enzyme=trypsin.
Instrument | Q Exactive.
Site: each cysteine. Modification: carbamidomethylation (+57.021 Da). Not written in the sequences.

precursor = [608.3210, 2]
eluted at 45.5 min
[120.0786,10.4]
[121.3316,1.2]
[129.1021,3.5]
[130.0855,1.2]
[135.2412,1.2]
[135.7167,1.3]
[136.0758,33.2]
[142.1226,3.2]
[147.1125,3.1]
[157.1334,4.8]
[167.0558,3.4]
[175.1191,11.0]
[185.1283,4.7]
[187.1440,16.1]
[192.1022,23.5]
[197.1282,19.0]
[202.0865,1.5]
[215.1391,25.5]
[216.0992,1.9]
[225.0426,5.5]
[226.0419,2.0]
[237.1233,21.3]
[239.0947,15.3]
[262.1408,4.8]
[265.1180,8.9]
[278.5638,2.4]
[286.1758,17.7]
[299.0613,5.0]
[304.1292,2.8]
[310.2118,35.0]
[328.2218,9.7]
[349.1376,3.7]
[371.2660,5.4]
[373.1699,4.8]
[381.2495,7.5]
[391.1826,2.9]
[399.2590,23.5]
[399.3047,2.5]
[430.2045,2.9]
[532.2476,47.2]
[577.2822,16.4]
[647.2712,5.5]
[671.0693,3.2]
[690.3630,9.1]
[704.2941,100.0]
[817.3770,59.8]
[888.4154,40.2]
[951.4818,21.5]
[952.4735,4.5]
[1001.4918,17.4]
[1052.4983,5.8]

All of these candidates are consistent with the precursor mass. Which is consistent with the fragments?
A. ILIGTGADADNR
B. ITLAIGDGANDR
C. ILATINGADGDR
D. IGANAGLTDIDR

ITLAIGDGANDR, choice B. A count of matched b and y ions gives 1 for A, 10 for B, 4 for C and 1 for D.

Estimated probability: 0.99
Peak annotations:
LA-CO internal 157.13
y1 175.12
LA internal 185.13
a2 187.14
b2-H2O 197.13
b2 215.14
TLA internal 286.18
b3-H2O 310.21
b3 328.22
a4 371.27
b4-H2O 381.25
b4 399.26
y5 532.25
y6 647.27
y7 704.29
y8 817.38
y9 888.42
y10 1001.49
Probably co-isolated: YTGGFISVEDK/2 at m/z 608.30, with y1 147.11, y2 262.14, b2 265.12, y3 391.18, y5 577.28, y6 690.36, y9 951.48